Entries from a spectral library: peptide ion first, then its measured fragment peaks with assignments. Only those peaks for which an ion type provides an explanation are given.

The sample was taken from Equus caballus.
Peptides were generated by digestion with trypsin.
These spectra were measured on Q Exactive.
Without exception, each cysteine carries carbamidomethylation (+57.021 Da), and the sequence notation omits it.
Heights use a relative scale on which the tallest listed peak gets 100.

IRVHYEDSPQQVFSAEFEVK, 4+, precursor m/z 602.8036
130.0865 (24.92) "y1-NH3"
131.0819 (12.28) "SA-CO internal"
136.0759 (66.07) "immonium Y"
147.1129 (40.01) "y1"
159.0768 (12.73) "SA internal"
201.0873 (19.94) "AE internal"
207.1131 (15.28) "FS-CO internal"
217.0975 (17.89) "FS-H2O internal"
226.1184 (83.07) "PQ internal"
235.1077 (15.43) "FS internal"
246.1814 (49.73) "y2"
249.1236 (22.69) "EF-CO internal"
253.1660 (14.74) "b2-NH3"
259.1085 (13.22) "EF-H2O internal"
270.1928 (11.73) "b2"
277.1184 (50.74) "EF internal"
288.1193 (23.83) "SAE internal"
293.1134 (12.06) "YE internal"
348.1561 (14.31) "AEF internal"
354.1799 (23.79) "PQQ internal"
357.2136 (29.57) "y3-H2O"
375.2232 (21.27) "y3"
388.1516 (12.93) "EFE-H2O internal"
406.1614 (14.39) "EFE internal"
435.1872 (17.62) "FSAE internal"
448.2216 (14.80) "b7-H2O++"
457.2300 (11.92) "b7++"
506.3199 (70.05) "b4"
522.2927 (33.71) "y4"
651.3353 (21.25) "y5"
669.3839 (26.44) "b5"
722.3729 (30.87) "y6"
798.4233 (16.73) "b6"
809.4042 (68.22) "y7"
913.4528 (54.72) "b7"
956.4742 (74.75) "y8"
982.4735 (14.30) "b8-H2O"
1000.4854 (100.00) "b8"
1225.5984 (27.95) "b10"
Conf.: 99%

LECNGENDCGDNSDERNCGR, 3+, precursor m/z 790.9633
133.0432 (73.68) "immonium C(cam)"
158.0927 (6.01) "y1-NH3"
175.1192 (21.50) "y1"
215.1392 (100.00) "a2"
232.1406 (10.71) "y2"
243.1339 (51.95) "b2"
272.0699 (12.37) "EC-H2O internal"
275.0808 (26.76) "CN internal"
290.0811 (8.86) "EC internal"
332.1028 (15.31) "CNG internal"
392.1702 (7.65) "y3"
396.1815 (12.56) "y6++"
403.1641 (15.04) "b3"
461.1458 (5.76) "ECNG internal"
506.2144 (18.82) "y4"
645.2882 (6.29) "y5-NH3"
662.3137 (7.87) "y5"
774.3308 (8.40) "y6-NH3"
1090.4337 (7.34) "y9-NH3"
1107.4581 (17.31) "y9"
1279.5066 (8.49) "y11"
1439.5396 (27.71) "y12"
1668.6123 (12.41) "y14"
1854.6659 (8.81) "y16"
1968.6992 (5.58) "y17"
Conf.: 99%

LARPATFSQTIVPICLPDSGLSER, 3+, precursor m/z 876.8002
133.0432 (6.08) "immonium C(cam)"
141.1023 (4.62) "PA-CO internal"
169.0976 (6.51) "PA internal"
169.1338 (4.07) "VP-CO internal"
175.1190 (15.50) "y1"
183.1493 (40.39) "PI-CO internal"
187.1441 (5.29) "TI-CO internal"
197.1285 (4.50) "VP internal"
211.1441 (22.64) "PI internal"
213.0871 (4.34) "PD internal"
215.1393 (5.63) "TI internal"
216.0982 (6.48) "SQ internal"
246.1270 (15.08) "IC-CO internal"
274.1218 (4.98) "IC internal"
341.2298 (15.22) "b3"
371.1748 (38.09) "PIC internal"
374.1660 (3.93) "y3-NH3"
484.2598 (6.32) "PICL internal"
610.3677 (9.83) "b6"
648.3312 (55.42) "y6"
757.4353 (20.98) "b7"
763.3575 (6.58) "y7"
826.4540 (3.79) "b8-H2O"
844.4695 (12.76) "b8"
860.4108 (72.07) "y8"
972.5262 (9.20) "b9"
973.4971 (15.18) "y9"
1045.5769 (6.51) "a10"
1055.5648 (32.49) "b10-H2O"
1073.5739 (22.68) "b10"
1133.5242 (30.60) "y10"
1158.6659 (16.52) "a11"
1186.6559 (17.37) "b11"
1246.6006 (5.37) "y11"
1257.7300 (27.84) "a12"
1285.7275 (25.56) "b12"
1326.6398 (3.82) "y12-NH3"
1343.6624 (100.00) "y12"
1442.7312 (10.35) "y13"
Conf.: 99%

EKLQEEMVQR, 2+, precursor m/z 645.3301
158.0924 (8.95) "y1-NH3"
175.1190 (54.15) "y1"
240.1343 (100.00) "b2-H2O"
258.1451 (18.75) "b2"
286.1508 (15.48) "y2-NH3"
353.2178 (29.13) "b3-H2O"
371.2281 (25.73) "b3"
533.2866 (21.78) "y4"
662.3280 (24.28) "y5"
791.3713 (40.58) "y6"
901.4178 (13.73) "y7-H2O"
919.4310 (47.29) "y7"
1032.5104 (47.83) "y8"
Conf.: 99%

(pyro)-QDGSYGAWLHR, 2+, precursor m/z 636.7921
136.0759 (100.00) "immonium Y"
145.0608 (5.76) "GS internal"
158.0923 (6.49) "y1-NH3"
159.0918 (15.87) "immonium W"
175.1191 (64.16) "y1"
221.0918 (8.09) "YG internal"
227.0665 (15.78) "b2"
251.1504 (5.08) "LH internal"
256.0928 (3.21) "a3"
284.0877 (2.69) "b3"
292.1293 (3.51) "YGA internal"
294.1678 (3.44) "y2-H2O"
295.1517 (12.87) "y2-NH3"
312.1778 (38.62) "y2"
315.1459 (5.89) "GAW internal"
343.1247 (9.89) "a4"
353.1092 (31.37) "b4-H2O"
371.1198 (25.68) "b4"
408.2355 (4.51) "y3-NH3"
425.2619 (33.03) "y3"
506.1890 (4.67) "a5"
516.1732 (15.69) "b5-H2O"
534.1835 (6.42) "b5"
573.1943 (8.25) "b6-H2O"
591.2048 (16.82) "b6"
594.3137 (3.11) "y4-NH3"
611.3416 (38.82) "y4"
662.2422 (4.09) "b7"
682.3789 (20.67) "y5"
722.3716 (5.51) "y6-NH3"
739.4005 (83.89) "y6"
902.4640 (16.21) "y7"
Conf.: 99%

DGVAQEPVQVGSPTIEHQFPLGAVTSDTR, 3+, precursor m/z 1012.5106
169.1336 (19.05) "PV-CO internal"
171.1131 (4.25) "VA internal"
173.0559 (11.16) "b2"
175.1191 (10.10) "y1"
197.1287 (14.26) "PV internal"
200.1031 (34.61) "AQ internal"
228.1343 (21.80) "VQ internal"
240.0981 (6.79) "QE-H2O internal"
244.1294 (23.80) "a3"
258.1092 (20.35) "QE internal"
272.1242 (77.64) "b3"
276.1666 (100.00) "y2"
325.1870 (51.29) "PVQ internal"
329.1457 (20.76) "AQE internal"
337.1507 (9.90) "QEP-H2O internal"
343.1613 (24.54) "b4"
355.1614 (12.84) "QEP internal"
424.2559 (12.22) "PVQV internal"
454.1938 (8.67) "b5-NH3"
471.2194 (8.90) "b5"
568.3082 (7.03) "PVQVGS internal"
579.2744 (16.30) "y5"
600.2629 (11.80) "b6"
678.3425 (8.85) "y6"
749.3782 (7.96) "y7"
806.3986 (20.08) "y8"
1016.5379 (65.39) "y10"
1163.6051 (39.51) "y11"
1273.6539 (7.65) "y12-H2O"
1291.6636 (15.18) "y12"
1428.7235 (17.63) "y13"
1557.7614 (12.69) "y14"
1868.9535 (16.00) "y17"
2012.9969 (9.16) "y19"
2436.2417 (9.12) "y23"
Conf.: 99%